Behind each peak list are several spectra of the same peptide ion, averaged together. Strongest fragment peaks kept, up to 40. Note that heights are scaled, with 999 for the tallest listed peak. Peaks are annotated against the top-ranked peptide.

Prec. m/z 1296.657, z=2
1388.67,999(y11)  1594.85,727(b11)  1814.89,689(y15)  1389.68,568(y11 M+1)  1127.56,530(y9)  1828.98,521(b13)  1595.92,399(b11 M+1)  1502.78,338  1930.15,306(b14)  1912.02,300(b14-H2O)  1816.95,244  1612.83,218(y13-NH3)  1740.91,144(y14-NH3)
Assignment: [+304.2054]-LSC[+57.0215]LGQQINFEAYTYPVER
Confidence: highly likely
Mods: an iTRAQ 8-plex tag on the N-terminus and carbamidomethylation on C3; Formula: C109[13C]7H178N29[15N]O35S; Calculated mass: 2591.2997 Da; Explained intensity: 90%; Bond coverage: 6 of 18; Protein: Thylakoid lumenal 29 kDa protein, chloroplastic (TL29, P82281); Position in protein: 323-341

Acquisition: The specimen is from Arabidopsis thaliana. Fragmentation = CID. Fragment masses are of low resolution, good to about 0.5 m/z.